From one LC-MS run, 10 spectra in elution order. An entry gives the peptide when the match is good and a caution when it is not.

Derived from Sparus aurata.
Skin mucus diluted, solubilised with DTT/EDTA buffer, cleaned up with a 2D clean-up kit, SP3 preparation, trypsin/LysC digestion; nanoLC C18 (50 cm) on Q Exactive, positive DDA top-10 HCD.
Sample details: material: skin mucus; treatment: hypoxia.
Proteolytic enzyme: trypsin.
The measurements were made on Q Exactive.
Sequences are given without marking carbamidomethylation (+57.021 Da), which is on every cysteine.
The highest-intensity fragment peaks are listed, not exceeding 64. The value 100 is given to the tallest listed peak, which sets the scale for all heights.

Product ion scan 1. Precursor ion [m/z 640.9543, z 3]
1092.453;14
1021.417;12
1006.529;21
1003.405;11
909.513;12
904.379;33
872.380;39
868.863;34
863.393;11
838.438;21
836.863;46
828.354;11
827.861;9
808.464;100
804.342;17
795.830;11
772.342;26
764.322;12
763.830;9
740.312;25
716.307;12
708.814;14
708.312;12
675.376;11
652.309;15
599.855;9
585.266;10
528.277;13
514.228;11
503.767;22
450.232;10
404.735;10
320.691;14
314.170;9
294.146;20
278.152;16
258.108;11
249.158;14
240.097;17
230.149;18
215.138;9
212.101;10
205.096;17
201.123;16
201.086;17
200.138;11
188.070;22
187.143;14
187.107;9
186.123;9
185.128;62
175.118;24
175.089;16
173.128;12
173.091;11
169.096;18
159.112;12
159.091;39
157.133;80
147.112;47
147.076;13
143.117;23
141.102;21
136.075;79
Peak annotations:
147.112 → y1 +K
294.146 → y2 +M(ox)
514.228 → y4 +GY
585.266 → y5 +A
716.307 → y6 +M
740.312 → y12²⁺
804.342 → y13²⁺ +Q
868.863 → y14²⁺ +E
904.379 → y15²⁺ +A
185.128 → b2 +LA
314.170 → b3 +E
230.149 → y2-CH4SO
450.232 → y4-CH4SO
652.309 → y6-CH4SO
708.312 → y12-CH4SO²⁺
772.342 → y13-CH4SO²⁺
795.830 → y13-NH3²⁺
836.863 → y14-CH4SO²⁺
872.380 → y15-CH4SO²⁺
157.133 → a2
136.075 → imm(Y)
708.814 → y12-CH4SO²⁺+i
Best match: LAEQAERYEDMAGYM(ox)K
ID confidence: 99%
Modified residues: oxidation on M15
Precursor mass error: +0.9 ppm
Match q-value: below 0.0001

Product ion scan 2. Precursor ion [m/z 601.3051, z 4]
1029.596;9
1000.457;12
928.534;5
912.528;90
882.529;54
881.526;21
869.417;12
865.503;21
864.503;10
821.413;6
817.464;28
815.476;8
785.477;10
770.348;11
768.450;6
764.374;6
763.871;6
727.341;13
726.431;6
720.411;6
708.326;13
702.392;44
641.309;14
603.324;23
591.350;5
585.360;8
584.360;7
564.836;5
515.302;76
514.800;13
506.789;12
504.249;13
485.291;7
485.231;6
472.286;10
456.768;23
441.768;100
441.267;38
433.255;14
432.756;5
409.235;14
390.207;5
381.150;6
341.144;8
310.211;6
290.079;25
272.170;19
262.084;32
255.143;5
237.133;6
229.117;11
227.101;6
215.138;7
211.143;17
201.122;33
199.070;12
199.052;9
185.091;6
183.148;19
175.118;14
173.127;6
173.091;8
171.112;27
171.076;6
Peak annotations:
175.118 → y1 +R
390.207 → y3 +TN
504.249 → y4 +N
641.309 → y5 +H
770.348 → y6 +E
869.417 → y7 +V
1000.457 → y8 +M
727.341 → y12²⁺
485.231 → y12³⁺
229.117 → b2 +DI
708.326 → b6
821.413 → b7 +L
201.122 → a2
Best match: DIVHQDLKPENIMVEHNTNR
ID confidence: 90%
Modified residues: none
Precursor mass error: +4.3 ppm
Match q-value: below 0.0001

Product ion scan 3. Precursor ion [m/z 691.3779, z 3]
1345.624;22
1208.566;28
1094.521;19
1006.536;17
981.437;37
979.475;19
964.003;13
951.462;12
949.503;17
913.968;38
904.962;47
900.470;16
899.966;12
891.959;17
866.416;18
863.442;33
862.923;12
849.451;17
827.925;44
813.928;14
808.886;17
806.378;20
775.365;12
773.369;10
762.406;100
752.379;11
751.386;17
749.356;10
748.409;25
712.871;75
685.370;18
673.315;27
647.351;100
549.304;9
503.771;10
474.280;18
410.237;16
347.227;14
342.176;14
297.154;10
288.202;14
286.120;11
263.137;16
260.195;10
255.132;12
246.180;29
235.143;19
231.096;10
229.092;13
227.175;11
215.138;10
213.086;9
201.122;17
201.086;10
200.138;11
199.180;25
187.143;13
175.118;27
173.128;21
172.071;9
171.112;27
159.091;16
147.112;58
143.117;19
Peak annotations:
147.112 → y1 +K
246.180 → y2 +V
347.227 → y3 +T
549.304 → y5 +MA
951.462 → y9
647.351 → b13²⁺
712.871 → b14²⁺ +M
762.406 → b15²⁺ +V
827.925 → b16²⁺ +M
863.442 → b17²⁺ +A
913.968 → b18²⁺ +T
201.122 → y4-NH3²⁺
474.280 → b9-H2O²⁺
904.962 → b18-H2O²⁺
685.370 → prec-H2O³⁺
Best match: GRLNRLPSAGVGDMVMATVK
ID confidence: 90%
Modified residues: none
Precursor mass error: +4.3 ppm
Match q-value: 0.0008

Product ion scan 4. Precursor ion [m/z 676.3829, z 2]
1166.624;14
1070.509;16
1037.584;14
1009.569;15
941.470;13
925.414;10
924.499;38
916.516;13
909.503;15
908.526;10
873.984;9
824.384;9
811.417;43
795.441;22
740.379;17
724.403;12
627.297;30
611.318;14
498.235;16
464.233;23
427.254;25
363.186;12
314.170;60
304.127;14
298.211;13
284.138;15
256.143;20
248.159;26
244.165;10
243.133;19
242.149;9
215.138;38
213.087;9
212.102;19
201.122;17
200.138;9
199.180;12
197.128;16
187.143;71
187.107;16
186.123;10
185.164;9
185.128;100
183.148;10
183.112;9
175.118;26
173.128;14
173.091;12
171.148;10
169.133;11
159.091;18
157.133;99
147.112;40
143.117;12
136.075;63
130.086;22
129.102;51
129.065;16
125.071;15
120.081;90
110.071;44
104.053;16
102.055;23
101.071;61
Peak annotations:
147.112 → y1 +K
498.235 → y4 +GYM
611.318 → y5 +L
724.403 → y6 +L
795.441 → y7 +A
908.526 → y8 +I
1009.569 → y9 +T
215.138 → b2 +TL
129.102 → y1-H2O
130.086 → y1-NH3
197.128 → b2-H2O
187.143 → a2
298.211 → int. IAL
101.071 → imm(Q)
104.053 → imm(M)
136.075 → imm(Y)
Best match: TLQTIALLGYMK
ID confidence: 90%
Modified residues: none
Precursor mass error: -5.1 ppm
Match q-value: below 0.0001
Likely interfering peptide: ALEILALYTDTK (2+, m/z 675.88): b2 185.128, y2 248.159, b3 314.170, y3 363.186, b4 427.254, y4 464.233, y5 627.297, y6 740.379, y7 811.417, y8 924.499, y9 1037.584, y10 1166.624

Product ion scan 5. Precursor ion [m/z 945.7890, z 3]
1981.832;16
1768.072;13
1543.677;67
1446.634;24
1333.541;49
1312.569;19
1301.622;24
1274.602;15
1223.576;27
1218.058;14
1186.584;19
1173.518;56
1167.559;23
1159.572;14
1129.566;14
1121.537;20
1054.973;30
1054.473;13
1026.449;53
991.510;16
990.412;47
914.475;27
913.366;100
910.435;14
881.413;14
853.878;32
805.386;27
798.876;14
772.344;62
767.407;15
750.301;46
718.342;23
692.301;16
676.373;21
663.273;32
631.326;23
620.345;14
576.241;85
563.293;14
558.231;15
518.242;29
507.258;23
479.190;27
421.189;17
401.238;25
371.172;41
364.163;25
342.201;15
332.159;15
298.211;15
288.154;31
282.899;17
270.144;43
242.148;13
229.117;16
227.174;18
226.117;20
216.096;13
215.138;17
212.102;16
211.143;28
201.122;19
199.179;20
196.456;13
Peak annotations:
692.301 → y5
805.386 → y6 +L
1121.537 → y9 +MGK
1054.473 → y17²⁺
1218.058 → y20²⁺ +LDV
1274.602 → y21²⁺ +L
288.154 → b3 +SSI
401.238 → b4 +L
270.144 → b3-H2O
1054.973 → y17²⁺+i
Best match: SSILLDVKPWDDETDMGKLEECVR
ID confidence: 90%
Modified residues: only the fixed ones
Precursor mass error: -0.5 ppm
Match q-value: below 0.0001

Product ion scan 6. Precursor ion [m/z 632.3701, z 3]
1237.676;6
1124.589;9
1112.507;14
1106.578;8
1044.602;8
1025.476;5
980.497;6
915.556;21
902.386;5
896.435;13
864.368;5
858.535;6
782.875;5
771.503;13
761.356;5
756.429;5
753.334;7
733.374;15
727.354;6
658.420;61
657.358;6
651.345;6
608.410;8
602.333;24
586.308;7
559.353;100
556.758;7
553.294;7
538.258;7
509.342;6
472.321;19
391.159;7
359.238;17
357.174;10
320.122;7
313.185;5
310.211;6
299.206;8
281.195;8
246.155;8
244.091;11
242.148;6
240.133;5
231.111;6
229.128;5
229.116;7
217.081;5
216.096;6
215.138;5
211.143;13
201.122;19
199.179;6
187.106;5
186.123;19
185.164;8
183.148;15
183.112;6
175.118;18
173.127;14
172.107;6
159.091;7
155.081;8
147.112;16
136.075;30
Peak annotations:
175.118 → y1 +R
246.155 → y2 +A
359.238 → y3 +I
472.321 → y4 +I
559.353 → y5 +S
658.420 → y6 +V
771.503 → y7 +L
858.535 → y8 +S
915.556 → y9 +G
1044.602 → y10 +E
186.123 → b2 +GK
299.206 → b3 +L
509.342 → b5 +PI
608.410 → b6 +V
1124.589 → b11
1237.676 → b12 +L
229.128 → y2-NH3
281.195 → b3-H2O
1106.578 → b11-H2O
173.127 → int. SL-CO
183.112 → int. SL-H2O
183.148 → int. LP-CO
187.106 → int. VS
201.122 → int. SL
211.143 → int. LP
216.096 → int. NE-CO
244.091 → int. NE
310.211 → int. PIV
553.294 → int. PIVNE
Best match: GKLPIVNEEGSLVSIIAR
ID confidence: 99%
Modified residues: none
Precursor mass error: -0.2 ppm
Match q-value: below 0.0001

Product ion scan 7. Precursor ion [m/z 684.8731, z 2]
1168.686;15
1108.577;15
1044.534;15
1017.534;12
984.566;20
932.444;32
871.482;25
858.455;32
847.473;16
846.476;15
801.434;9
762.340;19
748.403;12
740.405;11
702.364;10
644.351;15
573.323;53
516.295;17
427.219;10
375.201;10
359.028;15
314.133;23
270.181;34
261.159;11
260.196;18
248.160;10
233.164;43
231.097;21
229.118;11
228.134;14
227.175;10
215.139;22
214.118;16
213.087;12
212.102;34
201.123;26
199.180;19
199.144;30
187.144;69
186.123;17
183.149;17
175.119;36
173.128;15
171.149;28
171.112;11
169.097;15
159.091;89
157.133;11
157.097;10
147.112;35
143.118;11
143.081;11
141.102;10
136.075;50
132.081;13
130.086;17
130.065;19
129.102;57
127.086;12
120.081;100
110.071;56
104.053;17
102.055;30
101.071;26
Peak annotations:
147.112 → y1 +K
248.160 → y2 +T
748.403 → y6
847.473 → y7 +V
1108.577 → y9 +NF
261.159 → b2 +FI
375.201 → b3 +N
129.102 → y1-H2O
130.086 → y1-NH3
233.164 → a2
120.081 → imm(F)
Best match: FINFVNLCLTK
ID confidence: 99%
Modified residues: only the fixed ones
Precursor mass error: +3.3 ppm
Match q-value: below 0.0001
Likely interfering peptide: TITEYATEVWGVEPTDLK (3+, m/z 684.68): b2 215.139, y2 260.196, y5 573.323, y6 702.364, y7 801.434, y8 858.455, y9 1044.534

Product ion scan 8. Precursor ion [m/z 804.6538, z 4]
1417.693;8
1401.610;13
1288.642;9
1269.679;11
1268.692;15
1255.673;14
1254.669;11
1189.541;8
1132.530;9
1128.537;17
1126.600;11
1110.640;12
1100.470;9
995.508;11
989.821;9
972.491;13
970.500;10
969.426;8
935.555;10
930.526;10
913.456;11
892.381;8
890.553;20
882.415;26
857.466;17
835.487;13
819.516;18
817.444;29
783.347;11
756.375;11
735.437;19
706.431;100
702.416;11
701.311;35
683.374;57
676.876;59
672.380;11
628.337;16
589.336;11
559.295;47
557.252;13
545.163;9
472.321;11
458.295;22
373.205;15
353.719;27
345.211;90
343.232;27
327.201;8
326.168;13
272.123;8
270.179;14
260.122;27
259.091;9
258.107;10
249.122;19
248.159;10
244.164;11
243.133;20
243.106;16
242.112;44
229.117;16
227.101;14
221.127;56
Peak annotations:
343.232 → y3 +PVK
735.437 → y6 +TYK
935.555 → y8 +SI
1268.692 → y11 +GEF
1128.537 → y19²⁺
989.821 → y25³⁺
249.122 → b2 +TF
701.311 → b6-H2O
221.127 → a2
Best match: TFNQVEIKPEMCGHYLGEFSITYKPVK
ID confidence: 60%

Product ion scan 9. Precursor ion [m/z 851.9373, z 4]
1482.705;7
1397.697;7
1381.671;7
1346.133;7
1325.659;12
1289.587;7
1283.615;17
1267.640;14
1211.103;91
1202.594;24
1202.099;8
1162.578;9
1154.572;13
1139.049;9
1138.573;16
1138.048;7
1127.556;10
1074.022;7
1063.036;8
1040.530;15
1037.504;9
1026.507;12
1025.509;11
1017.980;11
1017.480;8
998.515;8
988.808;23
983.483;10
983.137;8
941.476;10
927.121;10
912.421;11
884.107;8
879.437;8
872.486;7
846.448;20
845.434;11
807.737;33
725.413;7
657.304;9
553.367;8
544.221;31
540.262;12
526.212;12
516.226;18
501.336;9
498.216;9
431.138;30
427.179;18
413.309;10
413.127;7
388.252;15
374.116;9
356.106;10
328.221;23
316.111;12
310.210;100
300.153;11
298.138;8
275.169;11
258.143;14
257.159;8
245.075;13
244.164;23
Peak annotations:
275.169 → y2 +QK
388.252 → y3 +L
501.336 → y4 +I
846.448 → y7 +SEE
1040.530 → y9 +GH
1154.572 → y10 +N
1283.615 → y11 +E
941.476 → y16²⁺
1162.578 → y20²⁺
1211.103 → y21²⁺ +P
807.737 → y21³⁺
1267.640 → y22²⁺ +L
845.434 → y22³⁺
1482.705 → y26²⁺
988.808 → y26³⁺
1026.507 → y27³⁺ +I
328.221 → b3 +ITI
257.159 → y2-H2O
258.143 → y2-NH3
1202.099 → y21-H2O²⁺
310.210 → b3-H2O
1202.594 → b22-H2O²⁺
245.075 → int. ED
298.138 → int. PAE
300.153 → int. IGE
316.111 → int. GEE
356.106 → int. EED-H2O
374.116 → int. EED
427.179 → int. PAEE
431.138 → int. GEED
540.262 → int. PAEEI
Best match: ITIIGEEDLPAEEIKEDLIENGHSEEILQK
ID confidence: 90%
Modified residues: none
Precursor mass error: -1.3 ppm
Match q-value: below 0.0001

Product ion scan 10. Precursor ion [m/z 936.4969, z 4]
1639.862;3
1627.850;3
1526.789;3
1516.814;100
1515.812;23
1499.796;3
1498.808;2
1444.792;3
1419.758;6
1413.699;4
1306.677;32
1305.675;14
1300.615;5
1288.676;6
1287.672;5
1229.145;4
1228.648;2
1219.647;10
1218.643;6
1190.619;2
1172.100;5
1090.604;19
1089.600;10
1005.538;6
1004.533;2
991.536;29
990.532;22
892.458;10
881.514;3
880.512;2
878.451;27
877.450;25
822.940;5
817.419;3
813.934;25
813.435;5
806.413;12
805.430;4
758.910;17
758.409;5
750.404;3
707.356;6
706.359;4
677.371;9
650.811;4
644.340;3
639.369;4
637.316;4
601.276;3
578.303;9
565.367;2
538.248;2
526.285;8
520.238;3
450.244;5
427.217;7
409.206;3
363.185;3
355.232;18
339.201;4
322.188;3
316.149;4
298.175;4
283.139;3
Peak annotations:
363.185 → y3 +TDK
706.359 → y6 +TEL
805.430 → y7 +V
892.458 → y8 +S
1005.538 → y9 +L
1190.619 → y11 +NA
1287.672 → y12 +P
644.340 → y12²⁺
601.276 → b10²⁺
1300.615 → b11 +V
650.811 → b11²⁺
1413.699 → b12 +L
707.356 → b12²⁺
1526.789 → b13 +L
1639.862 → b14 +I
1172.100 → b20²⁺
1228.648 → b21²⁺ +L
1219.647 → b21-H2O²⁺
1229.145 → b21²⁺+i
1288.676 → y12+i
Best match: MLQEDELRDAVLLIFANKQDLPNALSVTELTDK
ID confidence: 90%
Modified residues: none
Precursor mass error: +2.3 ppm
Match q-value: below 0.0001